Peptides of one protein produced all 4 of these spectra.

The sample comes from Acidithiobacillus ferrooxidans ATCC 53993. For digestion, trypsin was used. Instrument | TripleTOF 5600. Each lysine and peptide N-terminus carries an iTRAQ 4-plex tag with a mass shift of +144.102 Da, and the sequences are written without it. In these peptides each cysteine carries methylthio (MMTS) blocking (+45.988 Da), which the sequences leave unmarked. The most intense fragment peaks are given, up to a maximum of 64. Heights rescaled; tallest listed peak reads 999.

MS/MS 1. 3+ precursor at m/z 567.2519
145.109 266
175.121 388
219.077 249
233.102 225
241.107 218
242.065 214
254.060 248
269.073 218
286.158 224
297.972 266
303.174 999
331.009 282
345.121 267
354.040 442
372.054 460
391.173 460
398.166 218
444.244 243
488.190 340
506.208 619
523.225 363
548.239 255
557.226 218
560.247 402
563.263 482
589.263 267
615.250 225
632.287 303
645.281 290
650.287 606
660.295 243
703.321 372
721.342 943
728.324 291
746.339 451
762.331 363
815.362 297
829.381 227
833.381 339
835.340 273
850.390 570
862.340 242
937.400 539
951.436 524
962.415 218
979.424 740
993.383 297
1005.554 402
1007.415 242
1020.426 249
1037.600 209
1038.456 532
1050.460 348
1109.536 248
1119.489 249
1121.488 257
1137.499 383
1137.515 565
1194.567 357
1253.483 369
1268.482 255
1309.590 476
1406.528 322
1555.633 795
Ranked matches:
#1 MDDRTSEASMEQR, 0.99
Fragment ions: 145.109 intact tag, 175.121 y1+, 303.174 y2+, 391.173 b2+, 488.190 b3-H2O+, 506.208 b3+, 560.247 b9-H2O++, 563.263 y4+, 589.263 y10-NH3++, 632.287 y5-H2O+, 645.281 b4-NH3+, 650.287 y5+, 703.321 y6-H2O+, 721.342 y6+, 746.339 b5-NH3+, 850.390 b6+, 937.400 y8+, 951.436 a7+, 962.415 b7-NH3+, 979.424 b7+, 1020.426 y9-H2O+, 1038.456 y9+, 1050.460 b8+, 1119.489 b9-H2O+, 1137.499 b9+, 1194.567 y10+, 1309.590 y11+

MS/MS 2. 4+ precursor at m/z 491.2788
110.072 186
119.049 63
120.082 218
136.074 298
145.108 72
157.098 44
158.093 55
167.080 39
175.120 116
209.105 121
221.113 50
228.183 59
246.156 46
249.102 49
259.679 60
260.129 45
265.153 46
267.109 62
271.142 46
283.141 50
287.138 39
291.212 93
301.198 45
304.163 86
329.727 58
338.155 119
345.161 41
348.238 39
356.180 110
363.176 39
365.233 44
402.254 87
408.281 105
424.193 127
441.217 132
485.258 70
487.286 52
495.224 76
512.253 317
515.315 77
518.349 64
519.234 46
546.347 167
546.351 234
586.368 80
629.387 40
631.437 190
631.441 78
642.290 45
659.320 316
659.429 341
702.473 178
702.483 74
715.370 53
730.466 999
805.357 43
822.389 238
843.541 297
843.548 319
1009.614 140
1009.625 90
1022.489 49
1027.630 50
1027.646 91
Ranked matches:
#1 EKLALPSIYFAHER, 0.99
Fragment ions: 110.072 immonium H, 120.082 immonium F, 136.074 immonium Y, 145.108 intact tag, 158.093 y1-NH3+, 175.120 y1+, 221.113 y3++, 246.156 a1+, 267.109 internal-HE, 287.138 y2-NH3+, 304.163 y2+, 424.193 y3-NH3+, 441.217 y3+, 495.224 y4-NH3+, 512.253 y4+, 518.349 a2+, 519.234 internal-YFAH, 546.347 b2+, 631.437 a3+, 642.290 y5-NH3+, 659.320 y5+, 659.429 b3+, 702.473 a4+, 730.466 b4+, 805.357 y6-NH3+, 822.389 y6+, 843.548 b5+, 1009.625 b7-H2O+, 1022.489 y8+, 1027.646 b7+

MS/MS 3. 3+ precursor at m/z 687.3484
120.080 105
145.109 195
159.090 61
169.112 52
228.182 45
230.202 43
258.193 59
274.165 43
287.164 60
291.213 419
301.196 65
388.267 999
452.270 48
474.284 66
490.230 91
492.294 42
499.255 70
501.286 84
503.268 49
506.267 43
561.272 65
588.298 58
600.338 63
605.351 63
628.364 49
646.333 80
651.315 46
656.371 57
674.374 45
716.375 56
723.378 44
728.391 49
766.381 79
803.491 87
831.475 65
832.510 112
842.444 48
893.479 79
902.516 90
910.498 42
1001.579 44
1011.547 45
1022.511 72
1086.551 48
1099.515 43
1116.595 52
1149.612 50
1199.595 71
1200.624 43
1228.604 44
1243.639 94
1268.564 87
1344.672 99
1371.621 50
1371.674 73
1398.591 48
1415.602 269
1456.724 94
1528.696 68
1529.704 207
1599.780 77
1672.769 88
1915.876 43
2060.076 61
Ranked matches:
#1 IFSFRDEFGQWDPK, 0.99
Fragment ions: 120.080 immonium F, 145.109 intact tag, 159.090 immonium W, 230.202 a1+, 258.193 b1+, 291.213 y1+, 388.267 y2+, 474.284 b3-H2O+, 492.294 b3+, 893.479 b6-NH3+, 910.498 b6+, 1022.511 b7-NH3+, 1243.639 b9+, 1371.674 b10+, 1672.769 b12+

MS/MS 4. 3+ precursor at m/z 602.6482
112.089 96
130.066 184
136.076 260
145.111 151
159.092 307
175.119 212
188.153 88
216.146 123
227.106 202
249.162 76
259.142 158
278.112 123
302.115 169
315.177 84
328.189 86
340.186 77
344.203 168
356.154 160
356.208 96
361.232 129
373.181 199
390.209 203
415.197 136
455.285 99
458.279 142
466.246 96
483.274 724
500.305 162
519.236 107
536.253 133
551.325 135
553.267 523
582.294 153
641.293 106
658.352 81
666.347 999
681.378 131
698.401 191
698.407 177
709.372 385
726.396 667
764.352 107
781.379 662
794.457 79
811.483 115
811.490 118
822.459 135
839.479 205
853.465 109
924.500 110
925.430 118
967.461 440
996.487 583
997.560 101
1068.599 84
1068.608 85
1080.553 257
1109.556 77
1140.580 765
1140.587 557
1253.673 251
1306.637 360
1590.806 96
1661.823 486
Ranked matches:
#1 AQRPELWDLYNTR, 0.99
Fragment ions: 136.076 immonium Y, 159.092 immonium W, 175.119 y1+, 188.153 a1+, 216.146 b1+, 259.142 y2-NH3+, 278.112 internal-YN, 302.115 internal-WD, 340.186 internal-PEL, 344.203 b2+, 373.181 y3-NH3+, 390.209 y3+, 415.197 internal-LWD, 483.274 b3-NH3+, 500.305 b3+, 536.253 y4-NH3+, 553.267 y4+, 641.293 internal-PELWD, 666.347 y5+, 698.407 a5+, 709.372 b5-NH3+, 726.396 b5+, 764.352 y6-NH3+, 781.379 y6+, 811.490 a6+, 822.459 b6-NH3+, 839.479 b6+, 967.461 y7+, 1080.553 y8+, 1140.587 b8+, 1253.673 b9+, 1306.637 y10+, 1590.806 y12+

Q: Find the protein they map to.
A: Sulfate adenylyltransferase subunit 2 (DN052_11850, A0A2W1K3A6).

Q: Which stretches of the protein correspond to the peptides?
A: IFSFRDEFGQWDPK (157-170), AQRPELWDLYNTR (171-183), EKLALPSIYFAHER (210-223), MDDRTSEASMEQR (293-305).

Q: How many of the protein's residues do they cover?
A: 54 of 311 amino acid residues (17%).